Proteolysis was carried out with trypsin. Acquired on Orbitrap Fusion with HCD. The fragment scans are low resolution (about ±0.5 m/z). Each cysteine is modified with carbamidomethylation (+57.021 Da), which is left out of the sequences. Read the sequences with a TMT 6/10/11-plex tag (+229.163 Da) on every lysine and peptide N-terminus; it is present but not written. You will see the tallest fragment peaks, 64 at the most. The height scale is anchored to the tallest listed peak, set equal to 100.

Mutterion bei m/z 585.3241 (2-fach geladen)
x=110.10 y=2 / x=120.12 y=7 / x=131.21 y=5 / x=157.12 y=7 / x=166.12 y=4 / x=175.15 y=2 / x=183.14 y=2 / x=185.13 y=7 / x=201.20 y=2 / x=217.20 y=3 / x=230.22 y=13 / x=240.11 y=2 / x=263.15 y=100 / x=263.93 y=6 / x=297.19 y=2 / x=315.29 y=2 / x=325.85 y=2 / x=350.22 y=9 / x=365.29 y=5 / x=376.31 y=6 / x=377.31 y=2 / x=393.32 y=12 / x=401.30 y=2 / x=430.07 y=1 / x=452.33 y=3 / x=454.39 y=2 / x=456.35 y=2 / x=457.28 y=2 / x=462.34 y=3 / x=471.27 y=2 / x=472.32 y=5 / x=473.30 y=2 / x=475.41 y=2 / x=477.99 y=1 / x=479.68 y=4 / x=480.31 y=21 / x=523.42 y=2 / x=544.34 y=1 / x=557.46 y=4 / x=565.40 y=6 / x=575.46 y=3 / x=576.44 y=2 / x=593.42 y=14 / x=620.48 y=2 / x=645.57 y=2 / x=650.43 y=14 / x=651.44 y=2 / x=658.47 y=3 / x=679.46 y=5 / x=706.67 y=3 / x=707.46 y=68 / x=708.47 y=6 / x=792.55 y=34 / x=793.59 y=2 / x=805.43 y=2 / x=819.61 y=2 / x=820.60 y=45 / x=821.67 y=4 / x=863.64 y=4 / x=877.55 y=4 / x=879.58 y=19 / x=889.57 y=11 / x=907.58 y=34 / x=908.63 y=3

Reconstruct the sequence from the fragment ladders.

The neutral mass calculated from the precursor m/z 585.3241 and charge 2+ is 1168.634 Da.

Reading the y ions from the C-terminus, with water plus a proton (19.018) as the start:
y1 166.12: +147.10 = F
y2 263.15: +97.03 = P
y3 350.22: +87.07 = S
Spacing between the final y ion and MH+: 819.42 = a gap of unknown composition

Starting from a proton (1.007), the b series reads from the N-terminus:
b1 393.32: +392.31 = Y with the terminal +229.16
b2 480.31: +86.99 = S
b3 593.42: +113.11 = L/I
b4 650.43: +57.01 = G
b5 707.46: +57.03 = G
b6 820.60: +113.14 = L/I
b7 907.58: +86.98 = S
What remains between the final b ion and the whole peptide (MH+, less water)? 244.05 = a gap that fits D + E, or F + P, or L/I + M, or M(+15.99) + P (order open)

The matched peptide is YSIGGLSPF, calculated mass 1168.633 Da. These steps cannot tell L from I.

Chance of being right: 0.99
Peak annotations: 263.15 [y2] | 707.46 [b5] | 820.60 [b6] | 907.58 [b7] | 792.55 [a6] | 480.31 [b2] | 879.58 [a7] | 650.43 [b4] | 593.42 [b3] | 393.32 [b1] | 889.57 [b7-H2O] | 350.22 [y3] | 120.12 [Imm-F] | 565.40 [a3] | 708.47 [b5 M+1] | 365.29 [a1] | 679.46 [a5] | 821.67 [b6 M+1] | 166.12 [y1] | 908.63 [b7 M+1] | 575.46 [b3-H2O] | 452.33 [a2] | 462.34 [b2-H2O] | 651.44 [b4 M+1]